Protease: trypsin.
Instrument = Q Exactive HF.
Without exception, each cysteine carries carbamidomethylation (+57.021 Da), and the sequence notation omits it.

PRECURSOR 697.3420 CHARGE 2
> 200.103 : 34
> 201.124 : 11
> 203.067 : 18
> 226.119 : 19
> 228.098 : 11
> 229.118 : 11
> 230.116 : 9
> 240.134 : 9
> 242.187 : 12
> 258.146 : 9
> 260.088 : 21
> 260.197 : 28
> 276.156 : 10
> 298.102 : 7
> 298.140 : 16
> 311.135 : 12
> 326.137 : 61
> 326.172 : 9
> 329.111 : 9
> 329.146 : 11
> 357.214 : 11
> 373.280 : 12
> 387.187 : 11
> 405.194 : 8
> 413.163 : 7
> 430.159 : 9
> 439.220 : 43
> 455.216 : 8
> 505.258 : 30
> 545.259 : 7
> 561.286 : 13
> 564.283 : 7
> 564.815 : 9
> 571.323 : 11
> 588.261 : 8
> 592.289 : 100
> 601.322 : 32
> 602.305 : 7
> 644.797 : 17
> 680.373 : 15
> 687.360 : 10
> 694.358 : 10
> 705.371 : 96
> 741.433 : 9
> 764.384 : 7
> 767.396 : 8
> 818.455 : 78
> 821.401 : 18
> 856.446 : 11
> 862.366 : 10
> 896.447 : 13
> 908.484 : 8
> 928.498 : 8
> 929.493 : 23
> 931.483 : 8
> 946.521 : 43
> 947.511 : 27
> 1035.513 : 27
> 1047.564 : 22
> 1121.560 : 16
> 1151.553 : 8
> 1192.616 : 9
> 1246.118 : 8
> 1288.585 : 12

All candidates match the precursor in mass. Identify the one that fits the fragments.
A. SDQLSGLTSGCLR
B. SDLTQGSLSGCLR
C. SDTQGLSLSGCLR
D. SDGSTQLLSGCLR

The answer is SDGSTQLLSGCLR, option D.

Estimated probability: 99%
Assignments:
- y4, 505.258
- y5, 592.289
- y6, 705.371
- y7, 818.455
- y8, 946.521
- y9, 1047.564
- b2, 203.067
- b3, 260.088
- y6-H2O, 687.360
- y8-H2O, 928.498
- y8-NH3, 929.493
- b4-H2O, 329.111
- b5-H2O, 430.159
- int LSG-H2O, 240.134
- int LSG, 258.146